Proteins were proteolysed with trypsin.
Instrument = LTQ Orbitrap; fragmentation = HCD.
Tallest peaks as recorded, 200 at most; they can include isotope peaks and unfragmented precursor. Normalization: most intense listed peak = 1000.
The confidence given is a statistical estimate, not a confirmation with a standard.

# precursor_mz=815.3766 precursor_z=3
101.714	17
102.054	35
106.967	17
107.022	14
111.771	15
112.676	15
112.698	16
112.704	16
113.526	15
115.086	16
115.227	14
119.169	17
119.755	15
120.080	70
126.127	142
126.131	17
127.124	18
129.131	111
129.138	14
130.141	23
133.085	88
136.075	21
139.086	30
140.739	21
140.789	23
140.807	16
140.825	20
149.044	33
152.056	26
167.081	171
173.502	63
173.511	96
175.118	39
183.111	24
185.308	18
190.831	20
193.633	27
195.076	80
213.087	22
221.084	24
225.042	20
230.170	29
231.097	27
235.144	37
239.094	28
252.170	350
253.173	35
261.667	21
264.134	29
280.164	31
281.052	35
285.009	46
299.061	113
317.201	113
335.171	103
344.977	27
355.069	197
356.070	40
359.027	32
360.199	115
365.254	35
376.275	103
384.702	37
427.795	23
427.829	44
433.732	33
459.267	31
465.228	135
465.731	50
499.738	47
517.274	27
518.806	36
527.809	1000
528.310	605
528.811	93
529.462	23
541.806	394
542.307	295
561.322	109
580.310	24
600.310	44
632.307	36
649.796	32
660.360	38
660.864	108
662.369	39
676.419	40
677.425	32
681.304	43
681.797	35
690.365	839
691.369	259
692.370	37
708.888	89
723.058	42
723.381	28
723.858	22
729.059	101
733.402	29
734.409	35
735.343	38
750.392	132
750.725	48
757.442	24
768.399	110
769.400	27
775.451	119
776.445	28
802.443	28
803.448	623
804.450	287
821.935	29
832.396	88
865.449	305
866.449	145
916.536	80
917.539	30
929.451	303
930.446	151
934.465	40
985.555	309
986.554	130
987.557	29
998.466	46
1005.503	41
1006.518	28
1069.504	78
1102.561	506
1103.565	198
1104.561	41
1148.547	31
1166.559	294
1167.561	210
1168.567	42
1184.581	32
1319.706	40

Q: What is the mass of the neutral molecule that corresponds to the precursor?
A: (m/z − 1.00728) × 3 = 2443.108 Da.

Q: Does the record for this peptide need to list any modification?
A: Yes, a TMT 6/10/11-plex tag on the N-terminus, phosphorylation on S7, phosphorylation on S11 and oxidation on M15.

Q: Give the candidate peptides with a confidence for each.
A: (+229.16)-SPFEIIS(+79.97)PPAS(+79.97)PPEM(+15.99)VGQR - 0.99

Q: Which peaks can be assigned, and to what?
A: 175.12 y1 +R, 360.20 y3 +GQ, 459.27 y4 +V, 735.34 y6 +EM(+15.99), 832.40 y7 +P, 929.45 y8 +P, 465.23 y8^2+, 681.30 y12^2+, 317.20 b1 +(+229.16)-S, 561.32 b3 +PF, 690.37 b4 +E, 803.45 b5 +I, 916.54 b6 +I, 542.31 y5-CH4SO, 768.40 y7-CH4SO, 865.45 y8-CH4SO, 998.47 y9-H3PO4, 499.74 y9-H3PO4^2+, 1069.50 y10-H3PO4, 1166.56 y11-H3PO4, 632.31 y12-H3PO4^2+, 985.56 b7-H3PO4, 662.37 a4, 775.45 a5, 102.05 imm. E, 120.08 imm. F, 230.17 whole tag, 126.13 reporter, 126.13 reporter, 127.12 reporter, 129.13 reporter, 129.14 reporter, 130.14 reporter, 465.73 y8^2+ isotope, 691.37 b4 isotope, 692.37 b4 2nd isotope, 769.40 y7-CH4SO isotope, 804.45 b5 isotope, 866.45 y8-CH4SO isotope, 917.54 b6 isotope, 930.45 y8 isotope, 986.55 b7-H3PO4 isotope, 987.56 b7-H3PO4 2nd isotope, 1167.56 y11-H3PO4 isotope, 1168.57 y11-H3PO4 2nd isotope

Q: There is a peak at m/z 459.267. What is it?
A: The ion observed at m/z 459.267 is y4. It represents the last 4 residues (VGQR), charge 1+.

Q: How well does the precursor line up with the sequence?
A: Theoretical m/z 815.3772; mass error -0.8 ppm.